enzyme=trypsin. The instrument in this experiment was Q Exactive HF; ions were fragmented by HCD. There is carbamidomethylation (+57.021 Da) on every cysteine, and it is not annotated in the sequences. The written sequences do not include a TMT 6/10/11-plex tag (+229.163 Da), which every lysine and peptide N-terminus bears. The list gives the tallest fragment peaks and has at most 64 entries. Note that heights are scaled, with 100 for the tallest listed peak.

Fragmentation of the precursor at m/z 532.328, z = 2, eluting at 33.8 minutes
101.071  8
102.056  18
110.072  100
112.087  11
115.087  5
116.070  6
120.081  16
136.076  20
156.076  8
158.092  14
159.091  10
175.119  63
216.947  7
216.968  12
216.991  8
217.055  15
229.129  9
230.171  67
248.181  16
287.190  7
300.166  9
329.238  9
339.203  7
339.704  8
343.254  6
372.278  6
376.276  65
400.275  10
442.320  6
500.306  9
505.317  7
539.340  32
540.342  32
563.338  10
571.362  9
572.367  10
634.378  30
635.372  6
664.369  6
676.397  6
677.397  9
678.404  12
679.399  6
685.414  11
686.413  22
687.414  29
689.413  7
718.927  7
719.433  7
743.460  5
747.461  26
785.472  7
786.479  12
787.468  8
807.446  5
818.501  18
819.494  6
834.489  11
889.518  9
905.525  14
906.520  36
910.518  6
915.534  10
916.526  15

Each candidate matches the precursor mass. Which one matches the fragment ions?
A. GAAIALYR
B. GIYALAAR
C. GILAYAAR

The answer is B. Matched b and y ion counts: 3 for A, 9 for B and 7 for C.

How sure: 99%
What each peak is:
175.119	y1
664.369	y6
287.190	b1
400.275	b2
563.338	b3
634.378	b4
747.461	b5
818.501	b6
889.518	b7
158.092	y1-NH3
229.129	y2-NH3
300.166	y3-NH3
372.278	a2
112.087	immonium R-NH3
136.076	immonium Y
230.171	cleaved tag